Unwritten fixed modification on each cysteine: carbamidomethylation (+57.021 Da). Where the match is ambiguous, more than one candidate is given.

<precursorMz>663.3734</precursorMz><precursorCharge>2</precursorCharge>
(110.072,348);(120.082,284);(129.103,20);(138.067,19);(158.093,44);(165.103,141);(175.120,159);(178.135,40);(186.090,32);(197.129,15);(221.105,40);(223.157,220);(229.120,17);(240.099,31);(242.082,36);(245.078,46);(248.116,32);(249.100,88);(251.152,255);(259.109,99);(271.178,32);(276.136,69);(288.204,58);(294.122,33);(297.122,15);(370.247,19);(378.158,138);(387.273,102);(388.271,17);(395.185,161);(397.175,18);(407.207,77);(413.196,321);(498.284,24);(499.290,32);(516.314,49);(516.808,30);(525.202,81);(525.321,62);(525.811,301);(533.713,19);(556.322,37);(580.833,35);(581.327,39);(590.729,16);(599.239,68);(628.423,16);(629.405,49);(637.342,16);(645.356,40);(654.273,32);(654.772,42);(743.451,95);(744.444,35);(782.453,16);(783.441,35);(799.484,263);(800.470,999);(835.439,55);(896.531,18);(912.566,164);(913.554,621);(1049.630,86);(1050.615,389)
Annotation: 175.120 = y1 +R | 288.204 = y2 +L | 387.273 = y3 +V | 516.314 = y4 +Q[Deamidated] | 629.405 = y5 +L | 743.451 = y6 +N | 800.470 = y7 +G | 913.554 = y8 +L | 1050.615 = y9 +H | 525.811 = y9(2+) | 276.136 = b2 +FQ | 413.196 = b3 +H | 158.093 = y1-17 | 271.178 = y2-17 | 370.247 = y3-17 | 499.290 = y4-17 | 783.441 = y7-17 | 896.531 = y8-17 | 581.327 = y10-17(2+) | 259.109 = b2-17 | 395.185 = b3-18 | 223.157 = internal HL-28 | 229.120 = internal Q[Deamidated]V | 251.152 = internal HL | 110.072 = immonium H | 120.082 = immonium F
Sequence: FQHLGNLQ[Deamidated]VLR
ID confidence: very strong
Modified residues: deamidation on Q8 | Molecular formula: C60H96N18O16 | Precursor error: +5.3 ppm | Intensity explained: 71% | Bond coverage: 9 of 10 | Protein: Leucine-rich repeat-containing protein 15 (LRRC15, Q8TF66) | Protein's organism: Homo sapiens | Residues the ladder does not order: F1-Q2

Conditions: The sample was taken from Homo sapiens. Fragmentation was carried out by HCD.